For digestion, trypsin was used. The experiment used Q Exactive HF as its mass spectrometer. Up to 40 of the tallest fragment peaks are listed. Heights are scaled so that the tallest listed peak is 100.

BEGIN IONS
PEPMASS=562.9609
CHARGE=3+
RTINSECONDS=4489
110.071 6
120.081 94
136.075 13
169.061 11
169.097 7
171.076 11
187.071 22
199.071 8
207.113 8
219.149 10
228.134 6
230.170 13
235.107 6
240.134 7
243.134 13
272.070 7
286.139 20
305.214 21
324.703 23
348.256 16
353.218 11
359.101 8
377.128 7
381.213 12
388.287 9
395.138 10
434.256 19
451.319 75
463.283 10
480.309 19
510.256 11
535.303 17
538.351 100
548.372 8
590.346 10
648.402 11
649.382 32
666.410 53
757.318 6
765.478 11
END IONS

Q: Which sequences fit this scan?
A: {"EGVIEC(+57.02)SFVQSK(+304.21)": 0.99}

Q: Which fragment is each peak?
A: 451.32 is y1 +K(+304.21) | 538.35 is y2 +S | 666.41 is y3 +Q | 765.48 is y4 +V | 187.07 is b2 +EG | 286.14 is b3 +V | 648.40 is y3-H2O | 649.38 is y3-NH3 | 324.70 is y3-H2O(2+) | 169.06 is b2-H2O | 381.21 is b4-H2O | 510.26 is b5-H2O | 757.32 is b7-H2O | 207.11 is internal SF-CO | 228.13 is internal VQ | 235.11 is internal SF | 243.13 is internal IE | 377.13 is internal C(+57.02)SF-H2O | 395.14 is internal C(+57.02)SF | 120.08 is imm. F | 305.21 is whole tag